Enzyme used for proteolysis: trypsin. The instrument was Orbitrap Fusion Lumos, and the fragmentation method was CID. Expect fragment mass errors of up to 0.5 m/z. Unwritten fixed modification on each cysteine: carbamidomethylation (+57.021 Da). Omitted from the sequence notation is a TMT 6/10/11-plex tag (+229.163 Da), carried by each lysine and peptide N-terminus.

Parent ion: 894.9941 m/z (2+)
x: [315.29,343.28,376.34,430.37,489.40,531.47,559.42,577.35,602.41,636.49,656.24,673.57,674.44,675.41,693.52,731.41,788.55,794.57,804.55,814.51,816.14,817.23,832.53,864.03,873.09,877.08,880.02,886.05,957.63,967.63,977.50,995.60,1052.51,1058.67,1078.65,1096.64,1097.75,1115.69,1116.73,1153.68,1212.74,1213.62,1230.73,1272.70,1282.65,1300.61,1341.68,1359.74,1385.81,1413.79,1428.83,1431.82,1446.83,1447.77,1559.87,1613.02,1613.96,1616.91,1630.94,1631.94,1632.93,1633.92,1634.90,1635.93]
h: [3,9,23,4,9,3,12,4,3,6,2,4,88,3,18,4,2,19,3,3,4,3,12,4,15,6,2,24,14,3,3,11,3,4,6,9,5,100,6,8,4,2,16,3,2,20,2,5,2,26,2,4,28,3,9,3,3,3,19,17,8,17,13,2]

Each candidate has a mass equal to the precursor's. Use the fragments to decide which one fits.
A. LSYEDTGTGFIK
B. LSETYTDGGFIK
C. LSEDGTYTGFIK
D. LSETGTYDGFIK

Chosen: C (LSEDGTYTGFIK). Matched b and y ions: 14 for A, 14 for B, 22 for C and 14 for D.

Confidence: near certain
Assignments: y8 at 1115.69, b4 at 674.44, y11 at 1446.83, b11 at 1413.79, parent-H2O^2+ at 886.05, y1 at 376.34, b10 at 1300.61, y5 at 794.57, y4 at 693.52, y9 at 1230.73, y6 at 957.63, b6 at 832.53, b3 at 559.42, b7 at 995.60, y2 at 489.40, b1 at 343.28, b8 at 1096.64, b9 at 1153.68, y8 M+1 at 1116.73, b8-H2O at 1078.65, y3 at 636.49, y10 at 1359.74, b2 at 430.37, y7 at 1058.67, b5 at 731.41, y9-H2O at 1212.74, b7-H2O at 977.50, a1 at 315.29, b4 M+1 at 675.41, a10 at 1272.70, a3 at 531.47, a6 at 804.55, a7 at 967.63, y11 M+1 at 1447.77, b6-H2O at 814.51, y11-H2O at 1428.83, y10-H2O at 1341.68, b10-H2O at 1282.65, a11 at 1385.81